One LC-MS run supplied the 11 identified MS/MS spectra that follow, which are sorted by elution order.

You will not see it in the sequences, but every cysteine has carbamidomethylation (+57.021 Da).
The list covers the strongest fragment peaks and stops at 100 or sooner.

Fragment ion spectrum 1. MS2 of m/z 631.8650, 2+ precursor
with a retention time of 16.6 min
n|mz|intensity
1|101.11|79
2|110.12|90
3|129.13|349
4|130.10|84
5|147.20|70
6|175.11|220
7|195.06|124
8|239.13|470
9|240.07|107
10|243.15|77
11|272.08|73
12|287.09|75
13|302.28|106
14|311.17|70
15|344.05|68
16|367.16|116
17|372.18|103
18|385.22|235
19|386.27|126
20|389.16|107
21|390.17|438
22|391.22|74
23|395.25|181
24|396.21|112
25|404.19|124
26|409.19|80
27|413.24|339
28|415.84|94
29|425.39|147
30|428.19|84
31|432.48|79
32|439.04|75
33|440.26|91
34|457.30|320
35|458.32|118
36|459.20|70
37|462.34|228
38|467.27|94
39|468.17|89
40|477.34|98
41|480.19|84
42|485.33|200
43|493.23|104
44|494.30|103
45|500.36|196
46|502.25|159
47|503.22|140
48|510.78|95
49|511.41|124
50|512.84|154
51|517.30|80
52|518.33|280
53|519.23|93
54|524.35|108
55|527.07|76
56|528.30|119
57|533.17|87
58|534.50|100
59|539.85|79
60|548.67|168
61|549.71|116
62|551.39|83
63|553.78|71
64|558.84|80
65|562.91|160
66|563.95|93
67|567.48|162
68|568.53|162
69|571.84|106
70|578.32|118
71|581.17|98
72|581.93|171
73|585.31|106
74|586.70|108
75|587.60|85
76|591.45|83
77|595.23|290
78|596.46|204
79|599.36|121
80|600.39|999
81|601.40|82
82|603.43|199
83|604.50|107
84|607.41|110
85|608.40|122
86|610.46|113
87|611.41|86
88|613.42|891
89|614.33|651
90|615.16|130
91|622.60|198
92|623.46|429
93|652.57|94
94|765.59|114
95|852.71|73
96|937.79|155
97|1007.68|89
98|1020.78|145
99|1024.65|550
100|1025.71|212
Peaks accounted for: y1 = 147.20; y3 = 395.25; y4 = 551.39; y8 = 1020.78; b2 = 243.15; b3 = 372.18; b5 = 599.36; y1-H2O = 129.13; a1 = 101.11; a3 = 344.05
Proposed sequence: KNENLIRTFK
Reliability: highly likely, 85%
Competing matches: KNPHLLIGEGGK - less likely, 10%
Different peptides fit this precursor.
Formula: C56H95N17O16; Explained intensity: 8%

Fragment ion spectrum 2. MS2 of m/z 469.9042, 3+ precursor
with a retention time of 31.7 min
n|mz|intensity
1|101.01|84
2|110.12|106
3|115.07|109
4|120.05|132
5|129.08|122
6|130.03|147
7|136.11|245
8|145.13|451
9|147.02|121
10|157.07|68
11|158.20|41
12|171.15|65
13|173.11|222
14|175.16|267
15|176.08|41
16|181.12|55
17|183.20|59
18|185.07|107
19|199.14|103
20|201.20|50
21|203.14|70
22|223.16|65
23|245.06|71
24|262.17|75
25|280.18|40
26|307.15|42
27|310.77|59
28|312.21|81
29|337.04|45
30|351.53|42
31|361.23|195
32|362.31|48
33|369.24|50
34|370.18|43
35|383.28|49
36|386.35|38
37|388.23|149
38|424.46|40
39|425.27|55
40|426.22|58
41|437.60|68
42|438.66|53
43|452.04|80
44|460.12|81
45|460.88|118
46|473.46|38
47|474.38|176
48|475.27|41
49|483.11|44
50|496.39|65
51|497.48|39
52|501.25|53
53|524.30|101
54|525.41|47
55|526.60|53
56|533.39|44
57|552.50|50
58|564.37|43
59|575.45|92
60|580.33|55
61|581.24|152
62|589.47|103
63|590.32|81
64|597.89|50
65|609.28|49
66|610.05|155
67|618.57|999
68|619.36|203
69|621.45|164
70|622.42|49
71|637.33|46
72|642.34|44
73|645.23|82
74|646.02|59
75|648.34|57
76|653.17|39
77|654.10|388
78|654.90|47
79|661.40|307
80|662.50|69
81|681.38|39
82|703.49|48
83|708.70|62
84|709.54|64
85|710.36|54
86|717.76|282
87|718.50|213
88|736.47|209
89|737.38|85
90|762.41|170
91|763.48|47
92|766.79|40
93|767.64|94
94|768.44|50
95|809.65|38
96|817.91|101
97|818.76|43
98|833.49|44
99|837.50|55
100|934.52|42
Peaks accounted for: y1 = 175.16; y2 = 262.17; y3 = 361.23; y4 = 474.38; y5 = 589.47; y6 = 703.49; y11^2 = 618.57; y12^2 = 654.10; b2 = 173.11; b9 = 934.52; b10^2 = 524.30; a2 = 145.13; F immonium = 120.05; y3+i = 362.31; y4+i = 475.27
Proposed sequence: TAGGRDFNDLVSR
Reliability: almost certain, 99%
Competing matches: none in contention
Formula: C58H94N20O21; Explained intensity: 32%

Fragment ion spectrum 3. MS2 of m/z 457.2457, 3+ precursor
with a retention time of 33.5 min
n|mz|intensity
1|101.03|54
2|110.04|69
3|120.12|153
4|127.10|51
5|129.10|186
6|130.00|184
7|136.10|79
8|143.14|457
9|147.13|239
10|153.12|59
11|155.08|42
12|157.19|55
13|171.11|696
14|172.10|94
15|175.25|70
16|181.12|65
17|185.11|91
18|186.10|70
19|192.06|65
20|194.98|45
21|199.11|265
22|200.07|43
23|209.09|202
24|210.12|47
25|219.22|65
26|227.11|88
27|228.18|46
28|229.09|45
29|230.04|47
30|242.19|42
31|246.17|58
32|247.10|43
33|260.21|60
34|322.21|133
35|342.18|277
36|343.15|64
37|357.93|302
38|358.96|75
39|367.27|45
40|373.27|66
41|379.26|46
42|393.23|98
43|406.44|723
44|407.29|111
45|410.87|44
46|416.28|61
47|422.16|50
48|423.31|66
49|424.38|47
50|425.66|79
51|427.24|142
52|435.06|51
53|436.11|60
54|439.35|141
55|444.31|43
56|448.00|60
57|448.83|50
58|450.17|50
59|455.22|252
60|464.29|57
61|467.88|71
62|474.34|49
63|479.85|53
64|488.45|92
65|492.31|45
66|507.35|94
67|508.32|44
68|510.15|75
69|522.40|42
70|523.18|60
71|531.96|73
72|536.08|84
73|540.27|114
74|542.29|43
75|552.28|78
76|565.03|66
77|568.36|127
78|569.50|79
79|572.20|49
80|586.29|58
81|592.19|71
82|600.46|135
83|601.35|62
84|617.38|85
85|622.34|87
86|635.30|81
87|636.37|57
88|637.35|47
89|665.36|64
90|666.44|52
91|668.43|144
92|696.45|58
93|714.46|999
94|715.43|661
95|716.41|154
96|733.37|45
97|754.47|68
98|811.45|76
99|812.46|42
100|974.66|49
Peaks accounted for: y1 = 147.13; y2 = 246.17; y3 = 393.23; y4 = 507.35; y5 = 622.34; y10^2 = 600.46; b2 = 171.11; b3 = 242.19; b4 = 379.26; b5 = 492.31; y1-H2O = 129.10; a2 = 143.14; H immonium = 110.04; F immonium = 120.12
Proposed sequence: GLAHLQQDNFVK
Reliability: almost certain, 99%
Competing matches: none in contention
Formula: C61H96N18O18; Explained intensity: 21%

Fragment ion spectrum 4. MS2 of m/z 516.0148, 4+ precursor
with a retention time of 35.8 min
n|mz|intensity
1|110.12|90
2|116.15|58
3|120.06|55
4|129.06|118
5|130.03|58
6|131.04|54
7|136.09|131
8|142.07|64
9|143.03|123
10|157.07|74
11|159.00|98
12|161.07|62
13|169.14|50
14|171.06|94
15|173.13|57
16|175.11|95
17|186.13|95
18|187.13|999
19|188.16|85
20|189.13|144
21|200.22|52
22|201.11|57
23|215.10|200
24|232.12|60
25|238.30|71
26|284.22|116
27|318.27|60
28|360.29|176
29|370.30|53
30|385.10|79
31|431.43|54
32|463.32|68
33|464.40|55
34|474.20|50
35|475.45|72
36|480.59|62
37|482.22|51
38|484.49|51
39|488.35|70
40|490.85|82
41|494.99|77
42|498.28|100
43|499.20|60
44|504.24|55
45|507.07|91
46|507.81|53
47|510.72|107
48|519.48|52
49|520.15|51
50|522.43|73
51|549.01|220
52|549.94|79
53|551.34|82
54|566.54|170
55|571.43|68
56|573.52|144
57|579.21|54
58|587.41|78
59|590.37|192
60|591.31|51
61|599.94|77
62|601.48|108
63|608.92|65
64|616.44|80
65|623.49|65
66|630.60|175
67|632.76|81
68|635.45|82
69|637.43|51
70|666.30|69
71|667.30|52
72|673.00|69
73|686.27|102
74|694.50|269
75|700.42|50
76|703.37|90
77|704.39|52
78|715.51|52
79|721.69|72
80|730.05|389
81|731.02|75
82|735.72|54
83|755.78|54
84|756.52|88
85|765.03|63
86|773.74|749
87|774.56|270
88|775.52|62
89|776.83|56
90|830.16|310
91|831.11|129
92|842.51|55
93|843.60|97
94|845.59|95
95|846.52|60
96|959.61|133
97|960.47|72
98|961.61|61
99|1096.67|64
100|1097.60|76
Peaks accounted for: y1 = 175.11; y2 = 232.12; y3 = 360.29; y5 = 590.37; y6 = 703.37; y8 = 845.59; y9 = 959.61; y10 = 1096.67; y10^2 = 549.01; y11^2 = 630.60; y13^2 = 694.50; y14^2 = 730.05; y15^2 = 773.74; y16^2 = 830.16; b12^2 = 608.92; y7-H2O = 756.52; b3-H2O = 284.22; b5-H2O = 498.28; b13-H2O^2 = 635.45; a2 = 187.13; b2 or y2-NH3 = 215.10; H immonium = 110.12; Y immonium = 136.09; y5+i = 591.31; y6+i = 704.39; y8+i = 846.52; y9+i = 960.47
Proposed sequence: TISTLSAGAYHNAAIDDKGR
Reliability: almost certain, 99%
Competing matches: none in contention
Formula: C87H141N27O31; Explained intensity: 48%

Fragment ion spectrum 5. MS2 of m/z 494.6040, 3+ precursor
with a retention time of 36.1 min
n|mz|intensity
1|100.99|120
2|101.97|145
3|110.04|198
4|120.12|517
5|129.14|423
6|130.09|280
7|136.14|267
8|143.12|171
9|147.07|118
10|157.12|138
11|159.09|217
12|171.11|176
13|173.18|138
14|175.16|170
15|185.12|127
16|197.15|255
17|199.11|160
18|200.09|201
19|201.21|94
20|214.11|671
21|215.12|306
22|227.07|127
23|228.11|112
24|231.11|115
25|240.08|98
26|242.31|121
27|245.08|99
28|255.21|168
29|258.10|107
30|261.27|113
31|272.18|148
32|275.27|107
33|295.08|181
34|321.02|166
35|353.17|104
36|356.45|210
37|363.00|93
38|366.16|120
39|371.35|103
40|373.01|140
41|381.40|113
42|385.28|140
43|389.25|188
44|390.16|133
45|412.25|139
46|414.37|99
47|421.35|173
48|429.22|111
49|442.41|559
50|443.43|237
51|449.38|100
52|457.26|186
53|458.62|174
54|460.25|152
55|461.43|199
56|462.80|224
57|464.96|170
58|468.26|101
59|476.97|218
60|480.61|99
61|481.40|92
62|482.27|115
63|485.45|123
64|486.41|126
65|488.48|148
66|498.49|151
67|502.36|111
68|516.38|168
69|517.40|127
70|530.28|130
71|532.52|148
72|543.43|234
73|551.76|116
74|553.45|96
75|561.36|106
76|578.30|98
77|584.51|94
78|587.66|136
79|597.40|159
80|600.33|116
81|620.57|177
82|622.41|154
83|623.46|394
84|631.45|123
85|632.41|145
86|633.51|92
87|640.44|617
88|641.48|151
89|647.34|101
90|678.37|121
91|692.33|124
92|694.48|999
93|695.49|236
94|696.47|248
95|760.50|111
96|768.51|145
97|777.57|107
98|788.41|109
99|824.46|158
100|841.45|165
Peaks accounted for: y1 = 175.16; y2 = 272.18; y3 = 385.28; y4 = 442.41; y5 = 543.43; y6 = 640.44; y6^2 = 321.02; y7 = 768.51; y9^2 = 498.49; y11^2 = 620.57; y6+i = 641.48
Proposed sequence: ELDEKVQPTGLPR
Reliability: almost certain, 99%
Competing matches: none in contention
Formula: C64H108N18O22; Explained intensity: 15%

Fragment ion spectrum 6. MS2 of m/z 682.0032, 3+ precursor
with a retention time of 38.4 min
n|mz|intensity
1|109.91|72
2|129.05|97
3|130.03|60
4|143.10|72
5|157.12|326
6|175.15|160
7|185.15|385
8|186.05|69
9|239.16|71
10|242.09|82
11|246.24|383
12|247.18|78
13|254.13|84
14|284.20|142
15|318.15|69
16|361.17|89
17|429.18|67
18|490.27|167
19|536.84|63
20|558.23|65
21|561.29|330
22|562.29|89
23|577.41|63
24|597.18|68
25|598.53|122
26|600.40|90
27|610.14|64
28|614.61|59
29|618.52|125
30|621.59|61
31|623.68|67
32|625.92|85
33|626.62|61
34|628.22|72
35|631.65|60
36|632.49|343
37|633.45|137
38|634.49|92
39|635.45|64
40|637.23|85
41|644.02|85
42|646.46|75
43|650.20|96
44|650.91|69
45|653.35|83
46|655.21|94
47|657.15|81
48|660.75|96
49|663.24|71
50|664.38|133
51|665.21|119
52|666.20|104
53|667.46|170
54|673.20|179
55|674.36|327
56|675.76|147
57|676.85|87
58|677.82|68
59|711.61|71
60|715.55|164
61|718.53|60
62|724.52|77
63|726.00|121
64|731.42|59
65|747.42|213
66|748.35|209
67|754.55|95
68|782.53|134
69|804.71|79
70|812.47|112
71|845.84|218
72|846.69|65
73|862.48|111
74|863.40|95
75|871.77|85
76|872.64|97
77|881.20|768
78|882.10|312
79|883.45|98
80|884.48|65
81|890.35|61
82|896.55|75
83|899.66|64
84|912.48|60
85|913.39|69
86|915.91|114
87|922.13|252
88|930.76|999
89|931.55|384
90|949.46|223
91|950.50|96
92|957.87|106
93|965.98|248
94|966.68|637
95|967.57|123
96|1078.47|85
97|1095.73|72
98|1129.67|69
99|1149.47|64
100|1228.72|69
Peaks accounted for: y1 = 175.15; y2 = 246.24; y3 = 361.17; y4 = 490.27; y5 = 561.29; y6 = 632.49; y7 = 747.42; y8 = 862.48; y9 = 949.46; y10 = 1078.47; y11 = 1149.47; y16^2 = 845.84; y17^2 = 881.20; y18^2 = 930.76; y19^2 = 965.98; b2 = 185.15; b3 = 284.20; b6 = 598.53; b8 = 782.53; b10 = 966.68; b11 = 1095.73; a7 = 667.46; a8 = 754.55; y1-H2O or a2 = 157.12; y5+i = 562.29; y6+i = 633.45; y9+i = 950.50; b10+i = 967.57
Proposed sequence: LAVASRPSLAESDDAAEDAR
Reliability: almost certain, 99%
Competing matches: none in contention
Formula: C83H138N26O34; Explained intensity: 49%

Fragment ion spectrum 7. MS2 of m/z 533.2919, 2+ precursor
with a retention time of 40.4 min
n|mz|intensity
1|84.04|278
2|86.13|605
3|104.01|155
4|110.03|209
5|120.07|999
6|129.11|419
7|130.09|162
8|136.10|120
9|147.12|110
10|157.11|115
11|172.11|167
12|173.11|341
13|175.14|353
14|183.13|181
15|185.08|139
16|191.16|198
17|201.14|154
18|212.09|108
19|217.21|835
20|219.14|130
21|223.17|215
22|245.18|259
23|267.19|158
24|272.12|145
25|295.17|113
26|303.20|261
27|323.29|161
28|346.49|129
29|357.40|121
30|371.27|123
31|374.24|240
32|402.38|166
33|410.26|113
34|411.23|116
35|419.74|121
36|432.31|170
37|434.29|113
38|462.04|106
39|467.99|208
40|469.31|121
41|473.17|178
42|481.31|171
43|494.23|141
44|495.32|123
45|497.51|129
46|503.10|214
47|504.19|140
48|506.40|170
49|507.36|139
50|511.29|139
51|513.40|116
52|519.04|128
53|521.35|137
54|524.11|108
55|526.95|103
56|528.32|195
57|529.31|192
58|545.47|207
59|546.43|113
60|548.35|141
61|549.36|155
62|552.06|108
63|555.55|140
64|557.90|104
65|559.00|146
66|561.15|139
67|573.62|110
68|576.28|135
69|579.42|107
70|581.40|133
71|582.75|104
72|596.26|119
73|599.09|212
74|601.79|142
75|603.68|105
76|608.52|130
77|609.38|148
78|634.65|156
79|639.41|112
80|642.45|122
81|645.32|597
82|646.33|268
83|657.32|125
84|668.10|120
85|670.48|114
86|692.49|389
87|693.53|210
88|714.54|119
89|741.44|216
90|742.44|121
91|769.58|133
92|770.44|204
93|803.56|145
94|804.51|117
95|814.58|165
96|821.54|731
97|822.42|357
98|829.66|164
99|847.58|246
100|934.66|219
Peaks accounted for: y1 = 175.14; y2 = 303.20; y3 = 432.31; y4 = 545.47; y5 = 692.49; y6 = 821.54; y7 = 934.66; b2 = 245.18; b3 = 374.24; b4 = 521.35; y6-H2O = 803.56; a2 = 217.21; L/I immonium = 86.13; F immonium = 120.07; y5+i = 693.53; y6+i = 822.42
Proposed sequence: MLEFIEKR
Reliability: almost certain, 99%
Competing matches: none in contention
Formula: C48H80N12O13S; Explained intensity: 32%

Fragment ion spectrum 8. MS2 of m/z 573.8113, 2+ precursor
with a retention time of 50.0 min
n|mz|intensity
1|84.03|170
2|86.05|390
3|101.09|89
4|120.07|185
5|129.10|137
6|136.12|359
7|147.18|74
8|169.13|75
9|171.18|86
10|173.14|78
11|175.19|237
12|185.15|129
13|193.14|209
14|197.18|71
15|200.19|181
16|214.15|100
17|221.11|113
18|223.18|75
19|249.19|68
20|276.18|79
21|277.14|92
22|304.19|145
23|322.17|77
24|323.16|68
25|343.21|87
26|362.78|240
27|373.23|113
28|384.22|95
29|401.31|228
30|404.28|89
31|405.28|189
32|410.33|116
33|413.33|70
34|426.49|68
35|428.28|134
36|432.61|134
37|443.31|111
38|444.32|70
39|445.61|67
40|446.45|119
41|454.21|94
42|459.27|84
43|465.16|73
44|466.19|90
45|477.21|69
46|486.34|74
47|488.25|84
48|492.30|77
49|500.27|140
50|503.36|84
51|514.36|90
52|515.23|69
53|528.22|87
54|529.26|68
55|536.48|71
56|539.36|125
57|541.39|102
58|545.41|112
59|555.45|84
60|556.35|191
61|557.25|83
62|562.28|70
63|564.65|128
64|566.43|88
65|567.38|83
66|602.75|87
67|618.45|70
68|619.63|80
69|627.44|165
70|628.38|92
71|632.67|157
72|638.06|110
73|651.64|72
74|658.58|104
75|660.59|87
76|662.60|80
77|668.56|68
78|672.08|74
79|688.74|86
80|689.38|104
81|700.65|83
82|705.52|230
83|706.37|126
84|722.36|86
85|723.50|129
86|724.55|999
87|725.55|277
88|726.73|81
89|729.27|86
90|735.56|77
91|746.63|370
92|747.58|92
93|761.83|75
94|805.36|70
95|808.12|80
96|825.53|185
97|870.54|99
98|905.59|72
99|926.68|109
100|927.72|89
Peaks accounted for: y1 = 175.19; y3 = 401.31; y4 = 514.36; y5 = 627.44; y6 = 724.55; y6^2 = 362.78; y7^2 = 413.33; y8 = 926.68; y9^2 = 545.41; b2 = 221.11; b3 = 322.17; b7 = 746.63; y3-NH3 = 384.22; b4-H2O = 405.28; a2 = 193.14; a5 = 492.30; y2 or b3-H2O = 304.19; y7 or b8-H2O = 825.53; L/I immonium = 86.05; Y immonium = 136.12; y6+i = 725.55; b7+i = 747.58
Proposed sequence: GYTTPLLPER
Reliability: almost certain, 99%
Competing matches: none in contention
Formula: C52H83N13O16; Explained intensity: 39%

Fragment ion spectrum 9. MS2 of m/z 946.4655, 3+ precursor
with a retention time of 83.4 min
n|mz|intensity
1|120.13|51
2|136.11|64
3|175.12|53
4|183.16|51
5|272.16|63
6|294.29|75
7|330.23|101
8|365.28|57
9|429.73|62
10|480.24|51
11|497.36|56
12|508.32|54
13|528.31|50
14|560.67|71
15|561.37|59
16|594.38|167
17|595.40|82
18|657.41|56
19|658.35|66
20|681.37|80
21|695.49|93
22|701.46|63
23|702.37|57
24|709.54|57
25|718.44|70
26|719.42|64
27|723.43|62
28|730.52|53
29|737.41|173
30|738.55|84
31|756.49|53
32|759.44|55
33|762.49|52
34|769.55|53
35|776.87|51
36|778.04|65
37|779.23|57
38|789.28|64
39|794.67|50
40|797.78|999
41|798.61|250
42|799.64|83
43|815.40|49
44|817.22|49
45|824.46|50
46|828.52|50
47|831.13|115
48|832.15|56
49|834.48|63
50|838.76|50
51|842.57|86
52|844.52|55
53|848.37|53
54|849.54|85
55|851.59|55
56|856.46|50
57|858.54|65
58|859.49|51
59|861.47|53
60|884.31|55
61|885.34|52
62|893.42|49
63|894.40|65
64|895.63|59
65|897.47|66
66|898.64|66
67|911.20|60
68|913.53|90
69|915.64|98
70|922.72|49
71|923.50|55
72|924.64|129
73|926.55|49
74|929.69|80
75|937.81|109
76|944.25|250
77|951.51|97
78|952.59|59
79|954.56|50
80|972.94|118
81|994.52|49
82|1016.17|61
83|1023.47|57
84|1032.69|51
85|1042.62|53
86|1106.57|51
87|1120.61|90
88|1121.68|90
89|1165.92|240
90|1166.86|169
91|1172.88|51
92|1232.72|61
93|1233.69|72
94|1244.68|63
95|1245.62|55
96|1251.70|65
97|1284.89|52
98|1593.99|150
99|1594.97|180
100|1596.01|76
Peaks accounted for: y1 = 175.12; y2 = 272.16; y4 = 497.36; y5 = 594.38; y6 = 695.49; y7 = 842.57; y8 = 913.53; y9 = 1042.62; y11 = 1284.89; y14 = 1593.99; y14^2 = 797.78; y17^2 = 944.25; y18^2 = 972.94; y19^2 = 1016.17; y22^2 = 1165.92; y23^3 = 831.13; b4 = 508.32; b8 = 894.40; b9 = 951.51; b12 = 1244.68; b17^2 = 898.64; b3-H2O = 330.23; y5+i = 595.40; b9+i = 952.59; y14+i = 1594.97
Proposed sequence: FSLCPDSSGPPVPPDEIEAFTPPKPR
Reliability: almost certain, 99%
Competing matches: none in contention
Formula: C128H193N31O40S; Explained intensity: 40%

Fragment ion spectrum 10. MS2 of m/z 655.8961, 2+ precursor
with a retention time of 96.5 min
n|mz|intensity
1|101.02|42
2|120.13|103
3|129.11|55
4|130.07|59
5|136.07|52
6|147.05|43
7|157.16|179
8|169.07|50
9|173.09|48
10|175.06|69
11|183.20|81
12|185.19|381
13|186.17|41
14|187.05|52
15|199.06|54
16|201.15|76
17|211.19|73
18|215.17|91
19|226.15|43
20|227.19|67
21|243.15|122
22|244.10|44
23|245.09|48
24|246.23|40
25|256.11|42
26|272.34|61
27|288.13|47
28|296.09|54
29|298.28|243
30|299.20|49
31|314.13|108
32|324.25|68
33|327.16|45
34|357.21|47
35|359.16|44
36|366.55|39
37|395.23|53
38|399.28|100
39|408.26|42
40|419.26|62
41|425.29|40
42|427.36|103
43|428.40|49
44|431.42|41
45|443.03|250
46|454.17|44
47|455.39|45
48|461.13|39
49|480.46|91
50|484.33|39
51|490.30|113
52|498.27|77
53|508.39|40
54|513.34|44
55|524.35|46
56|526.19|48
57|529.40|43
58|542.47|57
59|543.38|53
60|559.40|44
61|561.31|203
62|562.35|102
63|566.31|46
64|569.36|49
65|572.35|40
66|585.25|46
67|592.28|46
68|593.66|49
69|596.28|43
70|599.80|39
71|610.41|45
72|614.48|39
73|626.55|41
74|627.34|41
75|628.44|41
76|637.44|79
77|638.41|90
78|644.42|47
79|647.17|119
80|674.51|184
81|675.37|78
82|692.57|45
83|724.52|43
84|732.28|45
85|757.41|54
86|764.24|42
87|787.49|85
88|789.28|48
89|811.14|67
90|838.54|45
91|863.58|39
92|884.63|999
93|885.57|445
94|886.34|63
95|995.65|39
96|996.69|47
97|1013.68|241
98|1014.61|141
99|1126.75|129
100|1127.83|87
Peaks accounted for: y2 = 272.34; y3 = 419.26; y4 = 490.30; y5 = 561.31; y6 = 674.51; y7 = 787.49; y8 = 884.63; y8^2 = 443.03; y9 = 1013.68; y10 = 1126.75; b2 = 185.19; b3 = 298.28; b4 = 427.36; b5 = 524.35; b6 = 637.44; y9-H2O = 995.65; a4 = 399.28; a2 or y1-H2O = 157.16; precursor-H2O^2 = 647.17; F immonium = 120.13; y6+i = 675.37; y8+i = 885.57; y9+i = 1014.61; y10+i = 1127.83
Proposed sequence: ALLEPLLAAFPR
Reliability: almost certain, 99%
Competing matches: none in contention
Formula: C63H103N15O15; Explained intensity: 53%

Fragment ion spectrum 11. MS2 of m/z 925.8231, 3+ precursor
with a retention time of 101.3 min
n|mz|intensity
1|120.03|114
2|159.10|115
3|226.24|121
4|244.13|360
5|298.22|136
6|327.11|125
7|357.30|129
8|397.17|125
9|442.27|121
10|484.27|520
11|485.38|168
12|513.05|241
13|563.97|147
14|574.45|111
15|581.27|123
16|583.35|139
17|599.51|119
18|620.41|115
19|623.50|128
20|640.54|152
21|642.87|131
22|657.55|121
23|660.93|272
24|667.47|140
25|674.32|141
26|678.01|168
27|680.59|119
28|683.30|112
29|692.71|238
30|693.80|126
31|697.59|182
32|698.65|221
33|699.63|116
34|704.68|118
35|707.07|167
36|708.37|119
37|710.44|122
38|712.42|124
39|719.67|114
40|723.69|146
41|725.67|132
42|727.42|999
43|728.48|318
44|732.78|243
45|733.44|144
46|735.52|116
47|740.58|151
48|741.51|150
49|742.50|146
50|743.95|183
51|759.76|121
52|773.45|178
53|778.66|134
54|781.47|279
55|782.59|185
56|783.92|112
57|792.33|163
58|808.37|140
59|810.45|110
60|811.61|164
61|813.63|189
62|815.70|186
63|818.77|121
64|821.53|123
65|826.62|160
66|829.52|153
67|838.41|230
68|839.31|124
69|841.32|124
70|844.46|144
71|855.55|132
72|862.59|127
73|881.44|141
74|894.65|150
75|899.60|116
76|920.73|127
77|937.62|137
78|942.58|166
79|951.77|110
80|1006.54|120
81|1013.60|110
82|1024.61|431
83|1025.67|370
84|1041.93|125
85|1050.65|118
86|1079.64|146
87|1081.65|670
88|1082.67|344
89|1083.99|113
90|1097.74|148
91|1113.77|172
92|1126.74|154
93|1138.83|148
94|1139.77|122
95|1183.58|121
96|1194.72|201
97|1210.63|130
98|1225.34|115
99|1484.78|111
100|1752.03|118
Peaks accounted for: y7 = 727.42; y8 = 826.62; y10 = 1024.61; y10^2 = 513.05; y11 = 1081.65; y12 = 1194.72; b4 = 357.30; b18 = 1752.03; y7-NH3 = 710.44; y10-H2O = 1006.54; b14-H2O^2 = 697.59; a2 = 159.10; y2-H2O or b3-H2O = 226.24; b3 or y2 = 244.13; F immonium = 120.03; y7+i = 728.48; y11+i = 1082.67
Proposed sequence: GEGLLSFGVVHDSLAVLGPTVPGVDDPK
Reliability: highly likely, 90%
Competing matches: none in contention
Formula: C125H199N31O40; Explained intensity: 27%

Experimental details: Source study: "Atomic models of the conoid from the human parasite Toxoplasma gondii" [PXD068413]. Organism of origin: Toxoplasma gondii. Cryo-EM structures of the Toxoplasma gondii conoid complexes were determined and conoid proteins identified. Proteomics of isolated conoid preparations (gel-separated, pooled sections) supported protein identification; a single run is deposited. The proteins were cleaved with trypsin. Acquisition instrument: Orbitrap Eclipse. Fragment masses are of low resolution, good to about 0.5 m/z.